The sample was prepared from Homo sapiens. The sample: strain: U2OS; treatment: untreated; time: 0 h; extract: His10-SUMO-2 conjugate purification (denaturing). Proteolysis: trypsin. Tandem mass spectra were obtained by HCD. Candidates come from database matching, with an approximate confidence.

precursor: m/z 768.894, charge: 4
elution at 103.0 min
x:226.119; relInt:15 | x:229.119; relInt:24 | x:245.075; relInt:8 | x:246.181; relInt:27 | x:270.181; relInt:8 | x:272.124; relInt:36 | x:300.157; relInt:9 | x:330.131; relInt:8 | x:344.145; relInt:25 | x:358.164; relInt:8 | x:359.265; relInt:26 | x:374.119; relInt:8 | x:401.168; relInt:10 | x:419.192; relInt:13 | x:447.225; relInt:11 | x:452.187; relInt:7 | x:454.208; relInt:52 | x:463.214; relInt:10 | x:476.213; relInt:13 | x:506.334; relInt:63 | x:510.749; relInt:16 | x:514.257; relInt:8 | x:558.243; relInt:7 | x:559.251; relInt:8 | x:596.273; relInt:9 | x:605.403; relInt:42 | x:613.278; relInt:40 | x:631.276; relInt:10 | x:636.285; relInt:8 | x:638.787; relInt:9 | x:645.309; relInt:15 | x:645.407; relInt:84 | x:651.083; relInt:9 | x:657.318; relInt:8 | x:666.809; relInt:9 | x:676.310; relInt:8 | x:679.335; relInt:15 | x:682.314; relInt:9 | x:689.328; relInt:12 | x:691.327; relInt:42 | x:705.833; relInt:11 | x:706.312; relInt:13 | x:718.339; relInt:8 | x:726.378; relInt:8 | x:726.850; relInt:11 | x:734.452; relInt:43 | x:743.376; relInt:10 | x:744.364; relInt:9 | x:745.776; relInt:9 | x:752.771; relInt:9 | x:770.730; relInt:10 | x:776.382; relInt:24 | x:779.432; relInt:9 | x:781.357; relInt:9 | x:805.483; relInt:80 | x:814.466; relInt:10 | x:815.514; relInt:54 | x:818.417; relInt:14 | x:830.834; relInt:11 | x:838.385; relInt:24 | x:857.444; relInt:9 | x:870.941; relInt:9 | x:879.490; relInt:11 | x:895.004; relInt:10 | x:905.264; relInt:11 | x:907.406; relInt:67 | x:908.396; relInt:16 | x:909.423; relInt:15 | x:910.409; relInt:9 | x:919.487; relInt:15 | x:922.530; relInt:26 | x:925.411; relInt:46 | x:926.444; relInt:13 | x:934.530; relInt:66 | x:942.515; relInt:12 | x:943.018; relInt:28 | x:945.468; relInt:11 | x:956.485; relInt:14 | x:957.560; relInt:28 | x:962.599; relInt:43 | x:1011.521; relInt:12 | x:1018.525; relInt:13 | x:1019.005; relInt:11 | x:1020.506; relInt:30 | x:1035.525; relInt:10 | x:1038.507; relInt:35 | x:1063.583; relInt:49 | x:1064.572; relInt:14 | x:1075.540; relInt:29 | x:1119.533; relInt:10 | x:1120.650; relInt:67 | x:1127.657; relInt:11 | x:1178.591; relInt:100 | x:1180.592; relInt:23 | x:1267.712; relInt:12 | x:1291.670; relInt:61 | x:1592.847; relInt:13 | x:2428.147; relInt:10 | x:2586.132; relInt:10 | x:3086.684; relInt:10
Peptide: VMAHSSPQSILDDVAMVLDEEAEVFIVK
Conf.: strong, 90%
Molecular formula: C135H218N32O45S2
Calculated monoisotopic mass: 3071.5195 Da
Explained intensity: 54%
Organism: Homo sapiens
Neutral mass: 3071.547 Da
Stretches of unproven order: V1-S6, P7-Q8, L11-D13, M16-V17, V27-K28
Interpreted peaks:
226.119  internal-PQ
229.119  internal-LD
245.075  internal-DE
246.181  y2
272.124  internal-SSP
300.157  internal-AEV
330.131  internal-DDV
344.145  internal-LDD
358.164  internal-LDE
359.265  y3
374.119  internal-DEE
401.168  internal-DDVA
447.225  internal-AEVF
454.208  b9-H2O++
463.214  b9++
506.334  y4
510.749  b10-H2O++
605.403  y5
613.278  b6
682.314  b13-H2O++
691.327  b13++
734.452  y6
776.382  b15++
805.483  y7
838.385  b8
907.406  b9-H2O
908.396  b9-NH3
925.411  b9
934.530  y8
1020.506  b10-H2O
1038.507  b10
1063.583  y9
1178.591  y10
1291.670  y11
1592.847  y14